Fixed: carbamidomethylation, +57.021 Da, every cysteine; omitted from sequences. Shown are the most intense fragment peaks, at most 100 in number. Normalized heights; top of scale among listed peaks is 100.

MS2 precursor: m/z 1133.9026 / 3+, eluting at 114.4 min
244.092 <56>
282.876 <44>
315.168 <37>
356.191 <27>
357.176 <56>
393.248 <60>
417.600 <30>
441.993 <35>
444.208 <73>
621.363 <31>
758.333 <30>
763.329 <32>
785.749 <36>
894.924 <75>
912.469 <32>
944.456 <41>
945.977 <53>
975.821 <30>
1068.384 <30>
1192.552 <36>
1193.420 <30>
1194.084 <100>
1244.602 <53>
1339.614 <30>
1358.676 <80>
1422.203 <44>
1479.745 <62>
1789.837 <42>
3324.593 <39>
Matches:
* TVNELQNLTSAEVIVPRDQTPDENDEVFVK (0.90)
Mods: none
Molecular formula: C146H235N39O54
Theoretical neutral mass: 3398.6842 Da
Matched intensity: 52%
Backbone bonds with an ion: 9 of 29
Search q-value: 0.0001
Protein match: Insulin-like growth factor 2 mRNA binding protein 2a (IGF2BP2, A0A671Z1L5)
Residues: 540-569
Observed mass: 3398.686 Da
What each peak is: 393.25 = y3, 621.36 = y5, 894.92 = y15^2, 944.46 = y16^2, 1194.08 = y21^2, 1244.60 = y22^2, 1422.20 = y25^2, 315.17 = b3, 444.21 = b4, 912.47 = b8, 244.09 = NE internal, 356.19 = LQN internal, 357.18 = NEL internal

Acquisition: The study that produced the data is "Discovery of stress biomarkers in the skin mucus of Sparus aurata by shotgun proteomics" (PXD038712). The specimen is from Sparus aurata. The sample: material: skin mucus; treatment: hypoxia. Peptides were generated by digestion with trypsin. Data were collected on Q Exactive.